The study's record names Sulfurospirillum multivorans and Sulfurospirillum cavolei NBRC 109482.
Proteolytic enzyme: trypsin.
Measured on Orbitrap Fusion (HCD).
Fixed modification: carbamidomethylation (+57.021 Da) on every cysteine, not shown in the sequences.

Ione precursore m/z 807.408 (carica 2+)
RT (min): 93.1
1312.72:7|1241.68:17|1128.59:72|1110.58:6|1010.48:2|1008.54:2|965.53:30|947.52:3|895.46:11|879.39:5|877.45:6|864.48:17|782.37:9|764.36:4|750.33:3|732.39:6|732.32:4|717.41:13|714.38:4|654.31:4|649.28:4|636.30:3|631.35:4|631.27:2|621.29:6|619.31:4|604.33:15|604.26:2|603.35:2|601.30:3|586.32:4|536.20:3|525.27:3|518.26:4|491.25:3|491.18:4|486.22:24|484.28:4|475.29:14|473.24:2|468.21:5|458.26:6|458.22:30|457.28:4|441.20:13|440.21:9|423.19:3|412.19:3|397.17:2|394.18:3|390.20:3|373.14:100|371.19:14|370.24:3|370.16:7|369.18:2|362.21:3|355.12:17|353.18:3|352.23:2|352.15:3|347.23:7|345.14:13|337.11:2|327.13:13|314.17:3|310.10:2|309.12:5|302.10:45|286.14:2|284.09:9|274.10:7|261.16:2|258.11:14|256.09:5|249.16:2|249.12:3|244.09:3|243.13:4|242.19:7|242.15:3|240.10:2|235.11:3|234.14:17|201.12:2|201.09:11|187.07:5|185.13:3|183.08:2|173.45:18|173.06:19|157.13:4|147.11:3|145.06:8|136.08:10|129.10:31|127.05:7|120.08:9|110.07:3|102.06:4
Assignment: N(deam)GEAIYTFLEQLKS
Assignment confidence: very strong, 99%
Calculated monoisotopic mass: 1612.7985 Da; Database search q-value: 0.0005; Source protein: Chromosome-partitioning protein ParB (parB, A0AA86DYS5); Protein's organism: Sulfurospirillum multivorans; Precursor neutral mass: 1612.801 Da
Peak annotations: 234.14 -> y2; 347.23 -> y3; 475.29 -> y4; 604.33 -> y5; 717.41 -> y6; 864.48 -> y7; 965.53 -> y8; 1128.59 -> y9; 1241.68 -> y10; 1312.72 -> y11; 173.06 -> b2; 302.10 -> b3; 373.14 -> b4; 486.22 -> b5; 649.28 -> b6; 750.33 -> b7; 1010.48 -> b9; 457.28 -> y4-H2O; 458.26 -> y4-NH3; 586.32 -> y5-H2O; 947.52 -> y8-H2O; 1110.58 -> y9-H2O; 284.09 -> b3-H2O; 355.12 -> b4-H2O; 468.21 -> b5-H2O; 631.27 -> b6-H2O; 732.32 -> b7-H2O; 879.39 -> b8-H2O; 145.06 -> a2; 274.10 -> a3; 345.14 -> a4; 458.22 -> a5; 621.29 -> a6; 157.13 -> internal AI-CO; 183.08 -> internal EA-H2O; 185.13 -> internal AI; 187.07 -> internal GE; 201.09 -> internal EA; 240.10 -> internal EQ-H2O; 242.15 -> internal QL; 242.19 -> internal LK; 243.13 -> internal LE; 249.12 -> internal TF; 258.11 -> internal EQ; 261.16 -> internal FL; 314.17 -> internal EAI; 353.18 -> internal LEQ-H2O; 362.21 -> internal TFL; 370.24 -> internal QLK; 371.19 -> internal LEQ; 390.20 -> internal FLE; 394.18 -> internal YTF-H2O; 412.19 -> internal YTF; 484.28 -> internal LEQL; 491.25 -> internal TFLE; 518.26 -> internal FLEQ; 525.27 -> internal IYTF; 102.06 -> imm E; 120.08 -> imm F; 136.08 -> imm Y